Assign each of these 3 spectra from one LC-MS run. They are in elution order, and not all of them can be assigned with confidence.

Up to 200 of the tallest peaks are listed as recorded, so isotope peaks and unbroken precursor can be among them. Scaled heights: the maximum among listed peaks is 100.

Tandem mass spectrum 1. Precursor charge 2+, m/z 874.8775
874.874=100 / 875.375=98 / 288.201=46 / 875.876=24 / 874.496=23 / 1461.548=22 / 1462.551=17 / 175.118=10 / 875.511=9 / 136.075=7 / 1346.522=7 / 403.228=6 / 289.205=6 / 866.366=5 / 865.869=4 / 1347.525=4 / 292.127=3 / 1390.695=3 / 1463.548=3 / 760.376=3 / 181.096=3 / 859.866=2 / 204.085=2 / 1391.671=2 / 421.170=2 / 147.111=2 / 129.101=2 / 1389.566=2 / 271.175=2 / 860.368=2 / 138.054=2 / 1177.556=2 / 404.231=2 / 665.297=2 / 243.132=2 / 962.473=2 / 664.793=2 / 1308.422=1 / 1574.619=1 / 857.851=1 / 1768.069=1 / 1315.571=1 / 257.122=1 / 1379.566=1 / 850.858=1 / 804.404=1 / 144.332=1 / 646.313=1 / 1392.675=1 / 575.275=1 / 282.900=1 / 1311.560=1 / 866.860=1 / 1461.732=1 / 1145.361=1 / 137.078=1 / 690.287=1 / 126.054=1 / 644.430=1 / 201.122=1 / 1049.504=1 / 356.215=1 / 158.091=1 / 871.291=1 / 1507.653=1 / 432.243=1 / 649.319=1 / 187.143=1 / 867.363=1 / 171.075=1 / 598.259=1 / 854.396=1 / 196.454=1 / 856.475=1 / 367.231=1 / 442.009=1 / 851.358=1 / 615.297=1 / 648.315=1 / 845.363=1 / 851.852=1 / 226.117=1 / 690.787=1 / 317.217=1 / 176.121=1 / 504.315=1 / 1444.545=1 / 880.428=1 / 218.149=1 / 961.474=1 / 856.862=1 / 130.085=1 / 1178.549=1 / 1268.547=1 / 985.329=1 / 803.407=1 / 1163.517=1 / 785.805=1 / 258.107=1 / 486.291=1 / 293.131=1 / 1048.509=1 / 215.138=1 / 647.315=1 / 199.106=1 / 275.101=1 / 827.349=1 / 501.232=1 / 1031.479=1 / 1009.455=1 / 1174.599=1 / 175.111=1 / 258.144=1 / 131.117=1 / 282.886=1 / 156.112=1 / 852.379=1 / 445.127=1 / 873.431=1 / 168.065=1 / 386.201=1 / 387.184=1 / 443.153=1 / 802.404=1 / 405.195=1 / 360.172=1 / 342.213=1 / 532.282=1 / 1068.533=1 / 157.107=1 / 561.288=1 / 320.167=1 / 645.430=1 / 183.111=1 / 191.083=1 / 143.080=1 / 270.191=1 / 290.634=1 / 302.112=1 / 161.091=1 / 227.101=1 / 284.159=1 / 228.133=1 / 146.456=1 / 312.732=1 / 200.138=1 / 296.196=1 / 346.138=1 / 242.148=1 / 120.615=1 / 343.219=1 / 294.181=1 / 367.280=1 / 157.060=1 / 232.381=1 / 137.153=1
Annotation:
m/z 175.12: y1
m/z 288.20: y2
m/z 403.23: y3
m/z 575.28: y5
m/z 646.31: y6
m/z 802.40: y8
m/z 292.13: b2
m/z 443.15: b3
m/z 1346.52: b13
m/z 1461.55: b14
m/z 1574.62: b15
m/z 157.11: y1-18
m/z 158.09: y1-17
m/z 270.19: y2-18
m/z 271.18: y2-17
m/z 386.20: y3-17
m/z 501.23: y4-17
m/z 275.10: b2-17
m/z 865.87: precursor-18^2+
m/z 866.37: precursor-17^2+
m/z 874.87: precursor^2+
m/z 228.13: int AGV
m/z 136.08: immonium Y
m/z 137.08: immonium Y M+1
m/z 176.12: y1 M+1
m/z 289.21: y2 M+1
m/z 293.13: b2 M+1
m/z 404.23: y3 M+1
m/z 647.32: y6 M+1
m/z 866.86: precursor-17^2+ M+1
m/z 867.36: precursor-17^2+ M+2
m/z 875.38: precursor^2+ M+1
m/z 875.88: precursor^2+ M+2
m/z 1347.53: b13 M+1
m/z 1462.55: b14 M+1
m/z 1463.55: b14 M+2
Candidates, best first:
#1 YQEMQSSAGVAGDDLR with a sodium ion in place of a proton (+21.982 Da); the site is not settled (confidence 0.30)

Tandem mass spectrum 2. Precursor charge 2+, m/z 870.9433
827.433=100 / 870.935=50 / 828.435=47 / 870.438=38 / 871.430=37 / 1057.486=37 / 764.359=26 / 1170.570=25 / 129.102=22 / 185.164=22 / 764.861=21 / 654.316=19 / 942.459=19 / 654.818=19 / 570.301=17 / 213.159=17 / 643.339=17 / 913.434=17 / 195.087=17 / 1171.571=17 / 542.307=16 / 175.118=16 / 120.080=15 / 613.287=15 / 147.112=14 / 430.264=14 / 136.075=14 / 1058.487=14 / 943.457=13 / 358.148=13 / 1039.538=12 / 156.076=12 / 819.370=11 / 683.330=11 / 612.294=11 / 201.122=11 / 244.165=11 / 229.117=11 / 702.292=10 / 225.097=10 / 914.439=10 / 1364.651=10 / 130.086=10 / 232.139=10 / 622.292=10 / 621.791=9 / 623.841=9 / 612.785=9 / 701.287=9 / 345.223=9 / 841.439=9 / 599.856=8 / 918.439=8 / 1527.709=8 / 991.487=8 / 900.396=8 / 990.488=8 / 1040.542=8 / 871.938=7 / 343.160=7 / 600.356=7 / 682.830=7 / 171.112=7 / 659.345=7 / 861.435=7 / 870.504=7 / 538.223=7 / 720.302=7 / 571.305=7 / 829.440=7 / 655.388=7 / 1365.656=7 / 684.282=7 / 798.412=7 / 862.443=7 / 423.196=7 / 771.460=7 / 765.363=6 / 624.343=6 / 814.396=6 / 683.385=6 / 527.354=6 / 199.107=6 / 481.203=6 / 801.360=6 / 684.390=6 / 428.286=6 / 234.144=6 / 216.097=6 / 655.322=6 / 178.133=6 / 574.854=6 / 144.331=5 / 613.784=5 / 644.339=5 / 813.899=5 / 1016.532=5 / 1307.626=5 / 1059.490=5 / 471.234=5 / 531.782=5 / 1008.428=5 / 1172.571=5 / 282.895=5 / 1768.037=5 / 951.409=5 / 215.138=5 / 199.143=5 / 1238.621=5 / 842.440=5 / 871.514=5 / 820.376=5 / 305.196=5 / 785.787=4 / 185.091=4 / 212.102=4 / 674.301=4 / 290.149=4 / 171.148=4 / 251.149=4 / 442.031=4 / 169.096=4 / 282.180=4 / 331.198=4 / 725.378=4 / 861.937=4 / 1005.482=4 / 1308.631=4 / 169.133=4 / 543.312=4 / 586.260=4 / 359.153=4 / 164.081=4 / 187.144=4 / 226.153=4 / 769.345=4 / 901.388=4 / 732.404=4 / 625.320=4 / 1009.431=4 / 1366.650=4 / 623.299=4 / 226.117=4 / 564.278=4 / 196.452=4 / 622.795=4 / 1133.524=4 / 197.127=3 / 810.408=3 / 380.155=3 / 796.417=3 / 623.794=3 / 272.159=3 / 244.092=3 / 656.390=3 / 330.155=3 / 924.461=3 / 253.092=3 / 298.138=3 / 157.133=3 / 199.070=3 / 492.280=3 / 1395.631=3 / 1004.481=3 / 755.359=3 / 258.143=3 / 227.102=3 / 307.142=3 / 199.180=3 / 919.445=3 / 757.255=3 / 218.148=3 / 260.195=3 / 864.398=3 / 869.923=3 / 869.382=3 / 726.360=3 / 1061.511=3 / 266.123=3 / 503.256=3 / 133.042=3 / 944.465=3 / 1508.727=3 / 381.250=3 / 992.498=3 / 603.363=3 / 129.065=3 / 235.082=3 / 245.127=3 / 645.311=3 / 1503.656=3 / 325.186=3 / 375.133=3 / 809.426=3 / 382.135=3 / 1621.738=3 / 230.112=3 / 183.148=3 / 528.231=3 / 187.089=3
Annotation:
m/z 175.12: y1
m/z 232.14: y2
m/z 345.22: y3
m/z 659.35: y6
m/z 827.43: y8
m/z 942.46: y9
m/z 1057.49: y10
m/z 1170.57: y11
m/z 1307.63: y12
m/z 654.32: y12^2+
m/z 1364.65: y13
m/z 682.83: y13^2+
m/z 1527.71: y14
m/z 764.36: y14^2+
m/z 813.90: y15^2+
m/z 213.16: b2
m/z 570.30: b5
m/z 683.39: b6
m/z 798.41: b7
m/z 913.43: b8
m/z 1508.73: b14
m/z 809.43: y8-18
m/z 810.41: y8-17
m/z 645.31: y12-18^2+
m/z 755.36: y14-18^2+
m/z 185.16: a2
m/z 542.31: a5
m/z 655.39: a6
m/z 861.44: precursor-18^2+
m/z 870.44: precursor^2+
m/z 129.07: int AG
m/z 169.10: int PA
m/z 171.11: int IG
m/z 195.09: int GH
m/z 201.12: int LD-28
m/z 226.12: int PAG
m/z 229.12: int LD
m/z 251.15: int HL
m/z 358.15: int YGH
m/z 423.20: int GHLD
m/z 471.23: int YGHL
m/z 481.20: int HLDD
m/z 136.08: immonium Y
m/z 359.15: int YGH M+1
m/z 543.31: a5 M+1
m/z 571.31: b5 M+1
m/z 654.82: y12^2+ M+1
m/z 655.32: y12^2+ M+2
m/z 656.39: a6 M+1
m/z 683.33: y13^2+ M+1
m/z 684.39: b6 M+1
m/z 764.86: y14^2+ M+1
m/z 765.36: y14^2+ M+2
m/z 814.40: y15^2+ M+1
m/z 828.44: y8 M+1
m/z 829.44: y8 M+2
m/z 861.94: precursor-18^2+ M+1
m/z 862.44: precursor-18^2+ M+2
m/z 870.94: precursor^2+ M+1
m/z 871.43: precursor^2+ M+2
m/z 871.94: precursor^2+ M+3
m/z 914.44: b8 M+1
m/z 943.46: y9 M+1
m/z 944.47: y9 M+2
m/z 1058.49: y10 M+1
m/z 1059.49: y10 M+2
m/z 1171.57: y11 M+1
m/z 1172.57: y11 M+2
m/z 1308.63: y12 M+1
m/z 1365.66: y13 M+1
m/z 1366.65: y13 M+2
Candidates, best first:
#1 IVYGHLDDPAGQEIGR via the M+1 peak (confidence 0.99)
Modified residues: none
Theoretical neutral mass: 1738.8638 Da
Bonds covered: 12 of 15
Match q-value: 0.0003
Source protein: Aconitate hydratase, mitochondrial (ACO2, A0A671VX76)
Taxon: Sparus aurata

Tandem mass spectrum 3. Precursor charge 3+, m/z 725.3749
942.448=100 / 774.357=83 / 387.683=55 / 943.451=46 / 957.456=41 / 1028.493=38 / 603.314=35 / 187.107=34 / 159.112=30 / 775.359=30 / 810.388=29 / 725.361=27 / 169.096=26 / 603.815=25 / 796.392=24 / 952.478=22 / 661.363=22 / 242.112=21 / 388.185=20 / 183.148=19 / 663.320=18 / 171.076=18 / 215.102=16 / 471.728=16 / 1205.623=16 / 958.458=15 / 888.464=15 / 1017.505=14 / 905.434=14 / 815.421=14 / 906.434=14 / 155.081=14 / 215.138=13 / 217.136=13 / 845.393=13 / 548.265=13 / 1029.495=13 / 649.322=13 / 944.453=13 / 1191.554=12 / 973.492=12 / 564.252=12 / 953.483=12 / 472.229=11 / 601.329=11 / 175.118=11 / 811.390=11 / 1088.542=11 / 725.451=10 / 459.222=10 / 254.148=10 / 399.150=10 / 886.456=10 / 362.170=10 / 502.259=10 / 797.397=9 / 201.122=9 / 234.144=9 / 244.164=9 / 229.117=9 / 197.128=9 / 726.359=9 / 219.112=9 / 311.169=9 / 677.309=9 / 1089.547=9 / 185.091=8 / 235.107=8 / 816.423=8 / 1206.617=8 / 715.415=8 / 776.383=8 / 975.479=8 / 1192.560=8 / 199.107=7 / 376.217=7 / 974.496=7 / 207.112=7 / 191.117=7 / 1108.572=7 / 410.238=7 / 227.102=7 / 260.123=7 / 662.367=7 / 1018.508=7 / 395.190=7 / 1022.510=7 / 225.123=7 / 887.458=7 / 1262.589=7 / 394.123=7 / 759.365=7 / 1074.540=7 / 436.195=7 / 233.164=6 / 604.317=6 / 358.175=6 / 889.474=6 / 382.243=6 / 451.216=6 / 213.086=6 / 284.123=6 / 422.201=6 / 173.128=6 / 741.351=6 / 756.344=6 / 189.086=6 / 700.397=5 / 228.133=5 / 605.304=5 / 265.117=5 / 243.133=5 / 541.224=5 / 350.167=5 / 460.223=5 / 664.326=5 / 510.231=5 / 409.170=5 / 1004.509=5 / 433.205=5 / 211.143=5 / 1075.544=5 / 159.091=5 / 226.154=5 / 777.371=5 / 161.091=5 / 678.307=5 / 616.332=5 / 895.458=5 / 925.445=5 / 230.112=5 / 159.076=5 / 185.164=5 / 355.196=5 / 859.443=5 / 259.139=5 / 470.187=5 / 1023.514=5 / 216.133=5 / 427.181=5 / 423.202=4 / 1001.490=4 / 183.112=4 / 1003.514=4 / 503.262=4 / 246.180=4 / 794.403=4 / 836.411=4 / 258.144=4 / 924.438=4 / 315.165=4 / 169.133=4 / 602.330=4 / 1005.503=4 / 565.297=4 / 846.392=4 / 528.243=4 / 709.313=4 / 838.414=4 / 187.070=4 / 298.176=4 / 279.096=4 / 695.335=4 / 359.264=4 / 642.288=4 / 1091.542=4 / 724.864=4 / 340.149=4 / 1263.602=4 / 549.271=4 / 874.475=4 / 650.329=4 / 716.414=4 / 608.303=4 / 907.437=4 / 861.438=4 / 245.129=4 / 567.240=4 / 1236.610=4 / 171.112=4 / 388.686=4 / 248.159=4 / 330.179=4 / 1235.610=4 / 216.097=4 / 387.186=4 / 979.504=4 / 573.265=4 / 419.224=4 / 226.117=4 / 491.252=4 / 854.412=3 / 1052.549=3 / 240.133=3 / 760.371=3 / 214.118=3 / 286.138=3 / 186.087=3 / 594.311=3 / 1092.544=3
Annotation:
m/z 234.14: y2
m/z 376.22: y4
m/z 548.27: y6
m/z 677.31: y7
m/z 774.36: y8
m/z 387.68: y8^2+
m/z 845.39: y9
m/z 942.45: y10
m/z 471.73: y10^2+
m/z 187.11: b2
m/z 350.17: b3
m/z 451.22: b4
m/z 608.30: b5
m/z 695.34: b6
m/z 794.40: b7
m/z 1022.51: b9
m/z 216.13: y2-18
m/z 756.34: y8-18
m/z 924.44: y10-18
m/z 169.10: b2-18
m/z 433.21: b4-18
m/z 776.38: b7-18
m/z 777.37: b7-17
m/z 159.11: a2
m/z 230.11: int AAS
m/z 284.12: int PEG
m/z 395.19: int PAPE
m/z 399.15: int PEGD
m/z 422.20: int YTR[Deamidated]
m/z 470.19: int PEGDA
m/z 541.22: int PEGDAA
m/z 567.24: int PAPEGD
m/z 388.19: y8^2+ M+1
m/z 388.69: y8^2+ M+2
m/z 472.23: y10^2+ M+1
m/z 549.27: y6 M+1
m/z 678.31: y7 M+1
m/z 775.36: y8 M+1
m/z 846.39: y9 M+1
m/z 925.45: y10-18 M+1
m/z 943.45: y10 M+1
m/z 944.45: y10 M+2
m/z 1023.51: b9 M+1
Candidates, best first:
#1 SVYTR[Deamidated]SVIDPIPAPEGDAASK (confidence 0.90)
Modified residues: citrullination on R5
Theoretical neutral mass: 2173.0903 Da
Bonds covered: 14 of 20
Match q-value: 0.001
Source protein: non-specific serine/threonine protein kinase (PAK2, A0A671VCP9)
Taxon: Sparus aurata

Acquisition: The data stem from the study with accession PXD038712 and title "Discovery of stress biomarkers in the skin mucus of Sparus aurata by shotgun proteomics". Species sampled: Sparus aurata. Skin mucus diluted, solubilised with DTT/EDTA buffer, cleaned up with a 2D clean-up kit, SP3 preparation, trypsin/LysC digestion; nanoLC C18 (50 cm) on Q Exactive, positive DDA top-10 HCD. Digestion protease: trypsin. Instrument of acquisition: Q Exactive.